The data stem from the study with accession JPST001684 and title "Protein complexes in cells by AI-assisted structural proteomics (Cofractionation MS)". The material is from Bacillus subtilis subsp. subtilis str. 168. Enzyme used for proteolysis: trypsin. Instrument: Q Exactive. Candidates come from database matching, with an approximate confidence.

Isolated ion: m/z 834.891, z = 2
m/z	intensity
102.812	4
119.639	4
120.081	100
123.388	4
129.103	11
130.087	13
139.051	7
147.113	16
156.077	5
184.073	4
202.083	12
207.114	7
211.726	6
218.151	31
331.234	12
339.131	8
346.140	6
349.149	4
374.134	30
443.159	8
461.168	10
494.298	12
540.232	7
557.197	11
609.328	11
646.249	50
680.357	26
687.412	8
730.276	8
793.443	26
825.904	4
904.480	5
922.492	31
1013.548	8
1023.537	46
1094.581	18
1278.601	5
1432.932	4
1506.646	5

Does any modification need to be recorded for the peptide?
Yes, it carries cyclisation to pyroglutamate on the N-terminus.

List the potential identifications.
[Gln->pyro-Glu]-QDFSNATELADYLAK, probability 99%

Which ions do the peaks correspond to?
  120.081 F immonium
  646.249 b6
  1023.537 y9
  922.492 y8
  218.151 y2
  374.134 b3
  793.443 y7
  680.357 y6
  1094.581 y10
  147.113 y1
  130.087 y1-NH3
  494.298 y4
  331.234 y3
  202.083 SN internal
  129.103 y1-H2O
  557.197 b5-H2O
  609.328 y5
  461.168 b4
  730.276 b7-NH3
  443.159 b4-H2O
  346.140 a3
  904.480 y8-H2O
  184.073 SN-H2O internal
  349.149 FSN internal

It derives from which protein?
Argininosuccinate lyase (argH, O34858), residues 362 to 376.